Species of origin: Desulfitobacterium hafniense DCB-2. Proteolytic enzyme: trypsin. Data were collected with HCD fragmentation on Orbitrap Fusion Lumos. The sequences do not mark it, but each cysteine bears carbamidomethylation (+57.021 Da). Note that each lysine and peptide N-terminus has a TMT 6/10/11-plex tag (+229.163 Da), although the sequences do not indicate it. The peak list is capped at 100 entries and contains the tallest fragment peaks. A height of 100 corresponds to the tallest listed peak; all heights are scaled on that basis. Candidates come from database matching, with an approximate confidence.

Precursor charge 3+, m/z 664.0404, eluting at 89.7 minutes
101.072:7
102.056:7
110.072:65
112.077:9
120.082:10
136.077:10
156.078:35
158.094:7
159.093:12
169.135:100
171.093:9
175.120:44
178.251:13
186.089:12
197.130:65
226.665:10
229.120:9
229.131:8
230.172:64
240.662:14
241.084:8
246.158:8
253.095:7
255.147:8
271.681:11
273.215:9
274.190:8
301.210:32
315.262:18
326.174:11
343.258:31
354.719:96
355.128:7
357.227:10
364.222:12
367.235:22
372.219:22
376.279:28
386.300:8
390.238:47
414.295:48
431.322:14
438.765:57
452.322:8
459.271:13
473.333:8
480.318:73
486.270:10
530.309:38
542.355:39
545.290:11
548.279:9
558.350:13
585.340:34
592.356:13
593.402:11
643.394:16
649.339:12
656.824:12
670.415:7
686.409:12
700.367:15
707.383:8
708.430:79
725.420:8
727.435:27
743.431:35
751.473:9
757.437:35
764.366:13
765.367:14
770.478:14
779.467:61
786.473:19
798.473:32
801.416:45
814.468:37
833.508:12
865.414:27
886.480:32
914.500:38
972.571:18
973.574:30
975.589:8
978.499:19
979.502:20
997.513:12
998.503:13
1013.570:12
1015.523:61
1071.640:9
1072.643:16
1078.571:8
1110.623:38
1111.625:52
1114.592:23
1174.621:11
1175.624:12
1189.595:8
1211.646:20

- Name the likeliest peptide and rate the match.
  {"IHLDAPVQ[Deamidated]ENLANVAR": 0.99}

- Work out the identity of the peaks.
  175.120 [y1], 246.158 [y2], 459.271 [y4], 530.309 [y5], 643.394 [y6], 757.437 [y7], 886.480 [y8], 1015.523 [y9], 1114.592 [y10], 1211.646 [y11], 343.258 [b1], 480.318 [b2], 240.662 [b2^2], 593.402 [b3], 708.430 [b4], 354.719 [b4^2], 779.467 [b5], 390.238 [b5^2], 438.765 [b6^2], 975.589 [b7], 158.094 [y1-NH3], 229.131 [y2-NH3], 997.513 [y9-H2O], 998.503 [y9-NH3], 315.262 [a1], 452.322 [a2], 751.473 [a5], 326.174 [internal PVQ[Deamidated]], 102.056 [imm(E)], 110.072 [imm(H)], 230.172 [tag ion]

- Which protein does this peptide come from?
  Fructose-1,6-bisphosphatase (Dhaf_4837, B8FZ80), residues 139 to 154.